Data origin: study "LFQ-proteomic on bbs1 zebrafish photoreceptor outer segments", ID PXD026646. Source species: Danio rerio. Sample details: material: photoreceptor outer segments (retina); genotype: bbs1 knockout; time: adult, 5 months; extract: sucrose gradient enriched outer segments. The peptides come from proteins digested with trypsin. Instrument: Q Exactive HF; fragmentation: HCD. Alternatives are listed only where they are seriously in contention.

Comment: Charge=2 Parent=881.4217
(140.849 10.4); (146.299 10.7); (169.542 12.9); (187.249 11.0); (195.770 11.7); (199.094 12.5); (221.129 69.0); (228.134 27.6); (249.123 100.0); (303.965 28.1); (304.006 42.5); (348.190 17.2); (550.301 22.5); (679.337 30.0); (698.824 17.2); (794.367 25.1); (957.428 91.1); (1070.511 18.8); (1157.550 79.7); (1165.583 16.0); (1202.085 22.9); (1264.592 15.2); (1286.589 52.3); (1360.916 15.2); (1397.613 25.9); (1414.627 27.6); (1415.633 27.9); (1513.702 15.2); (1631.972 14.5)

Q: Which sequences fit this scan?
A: TFVQESIYDEFVER
Assignment confidence: 99%

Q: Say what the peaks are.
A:
| m/z | ion |
|---|---|
| 550.30 | y4 |
| 679.34 | y5 |
| 794.37 | y6 |
| 957.43 | y7 |
| 1070.51 | y8 |
| 1157.55 | y9 |
| 1286.59 | y10 |
| 1414.63 | y11 |
| 1513.70 | y12 |
| 249.12 | b2 |
| 348.19 | b3 |
| 1397.61 | y11-NH3 |
| 698.82 | y11-H2O^2 |
| 221.13 | a2 |
| 228.13 | internal VQ |
| 1415.63 | y11+i |

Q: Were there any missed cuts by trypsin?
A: No, none.

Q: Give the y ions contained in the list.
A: y4, y5, y6, y7, y8, y9, y10, y11 and y12.

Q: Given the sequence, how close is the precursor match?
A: Calculation gives m/z 881.4201, hence an error of +1.8 ppm.

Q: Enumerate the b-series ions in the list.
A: b2 and b3.